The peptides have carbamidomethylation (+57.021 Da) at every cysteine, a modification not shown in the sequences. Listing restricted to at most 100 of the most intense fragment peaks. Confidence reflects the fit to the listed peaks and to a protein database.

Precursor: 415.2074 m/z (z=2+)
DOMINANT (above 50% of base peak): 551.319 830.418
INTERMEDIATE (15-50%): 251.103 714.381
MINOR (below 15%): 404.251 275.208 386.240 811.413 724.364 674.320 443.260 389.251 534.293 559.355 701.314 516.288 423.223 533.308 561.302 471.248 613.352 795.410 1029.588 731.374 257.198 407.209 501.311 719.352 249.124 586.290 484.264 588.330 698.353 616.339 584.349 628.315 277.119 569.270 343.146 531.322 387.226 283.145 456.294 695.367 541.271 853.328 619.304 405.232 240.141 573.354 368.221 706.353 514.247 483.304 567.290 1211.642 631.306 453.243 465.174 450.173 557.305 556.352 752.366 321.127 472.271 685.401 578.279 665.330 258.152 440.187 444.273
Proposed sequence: YDFSGLK
Confidence: medium, 80%
Neutral mass: 828.400 Da
Annotated peaks:
ion	m/z
y4	404.251
y5	551.319
y4-H2O	386.240
y4-NH3	387.226
y5-H2O	533.308
y5-NH3	534.293
a2	251.103

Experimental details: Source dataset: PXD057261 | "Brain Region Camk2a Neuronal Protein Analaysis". Sample from Mus musculus. Cleavage enzyme: trypsin. The mass spectrometer used for acquisition was timsTOF Pro.